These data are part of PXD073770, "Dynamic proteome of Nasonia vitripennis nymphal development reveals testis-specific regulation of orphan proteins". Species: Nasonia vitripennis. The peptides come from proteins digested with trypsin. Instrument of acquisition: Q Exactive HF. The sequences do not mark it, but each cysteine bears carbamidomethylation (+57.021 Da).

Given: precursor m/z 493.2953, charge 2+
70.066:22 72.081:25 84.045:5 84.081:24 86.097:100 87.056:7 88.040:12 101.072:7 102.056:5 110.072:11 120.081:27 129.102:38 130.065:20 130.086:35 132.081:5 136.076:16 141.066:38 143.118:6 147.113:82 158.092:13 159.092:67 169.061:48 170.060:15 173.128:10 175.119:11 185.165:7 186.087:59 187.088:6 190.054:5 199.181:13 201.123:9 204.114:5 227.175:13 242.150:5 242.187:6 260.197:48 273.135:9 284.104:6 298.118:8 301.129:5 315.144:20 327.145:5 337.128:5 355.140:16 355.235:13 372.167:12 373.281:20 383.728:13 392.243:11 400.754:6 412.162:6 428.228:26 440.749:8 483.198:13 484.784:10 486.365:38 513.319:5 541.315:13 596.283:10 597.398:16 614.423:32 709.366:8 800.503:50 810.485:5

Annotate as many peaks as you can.
y1 +K	147.113
y2 +I	260.197
y3 +I	373.281
y4 +L	486.365
y5 +Q	614.423
y6 +W	800.503
y6^2	400.754
b2 +AN	186.087
b3 +W	372.167
y1-H2O	129.102
y1-NH3	130.086
y2-H2O	242.187
y5-NH3	597.398
y6-NH3^2	392.243
b2-NH3	169.061
b3-NH3	355.140
b4-NH3	483.198
b5-NH3	596.283
b6-NH3	709.366
a2	158.092
precursor-NH3^2	484.784
int LI-CO	199.181
int LI	227.175
int QL	242.150
int NW-CO	273.135
int NW	301.129
int WQ	315.144
int QLI	355.235
int WQL	428.228
int WQLI	541.315
imm. Q-NH3	84.045
imm. K-NH3	84.081
imm. L/I	86.097
imm. N	87.056
imm. Q	101.072
imm. W	159.092

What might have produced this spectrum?
ANWQLIIK
Estimated confidence: firm
Competing matches: none

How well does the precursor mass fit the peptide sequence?
The error is +0.4 ppm, given a calculated m/z of 493.2951.

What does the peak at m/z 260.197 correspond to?
Peak at m/z 260.197, assigned y2: the last 2 residues (IK), charge 1+.